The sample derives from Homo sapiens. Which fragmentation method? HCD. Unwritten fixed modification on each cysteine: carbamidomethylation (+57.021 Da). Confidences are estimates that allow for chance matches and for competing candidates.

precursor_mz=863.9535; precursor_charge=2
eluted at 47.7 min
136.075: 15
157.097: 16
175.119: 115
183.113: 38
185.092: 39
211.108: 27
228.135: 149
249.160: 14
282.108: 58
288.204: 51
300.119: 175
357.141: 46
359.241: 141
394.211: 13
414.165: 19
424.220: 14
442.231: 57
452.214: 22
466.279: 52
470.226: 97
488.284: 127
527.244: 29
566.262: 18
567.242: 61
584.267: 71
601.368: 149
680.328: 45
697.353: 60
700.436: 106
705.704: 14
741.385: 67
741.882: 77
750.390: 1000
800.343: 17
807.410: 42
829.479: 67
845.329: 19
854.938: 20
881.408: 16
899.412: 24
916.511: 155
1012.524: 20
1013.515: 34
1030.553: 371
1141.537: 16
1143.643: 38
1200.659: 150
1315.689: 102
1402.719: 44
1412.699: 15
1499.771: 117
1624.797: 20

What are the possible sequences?
INPSDGINSEVLEAIR
Assignment confidence: firm
Alternative assignments: none found

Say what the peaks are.
mz,ion
157.097,internal PS-CO
175.119,y1
185.092,internal PS
211.108,b2-NH3
228.135,b2
282.108,internal PSD-H2O
288.204,y2
300.119,internal PSD
357.141,internal PSDG
359.241,y3
394.211,b4-H2O
414.165,internal NPSD
470.226,internal PSDGI
488.284,y4
527.244,b5
566.262,b6-H2O
567.242,b6-NH3
584.267,b6
601.368,y5
680.328,b7-NH3
697.353,b7
700.436,y6
741.385,y14-H2O 2+
741.882,y14-NH3 2+
750.390,y14 2+
807.410,y15 2+
829.479,y7
881.408,b9-NH3
916.511,y8
1030.553,y9
1143.643,y10
1200.659,y11
1315.689,y12
1402.719,y13
1499.771,y14

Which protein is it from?
Mitotic interactor and substrate of PLK1 (MISP, Q8IVT2), residues 641 to 656.

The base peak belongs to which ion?
The ion observed at m/z 750.390 is y14 2+. It represents the last 14 residues (PSDGINSEVLEAIR), charge 2+.

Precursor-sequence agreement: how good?
theoretical_mz=863.9521; error=+1.6 ppm.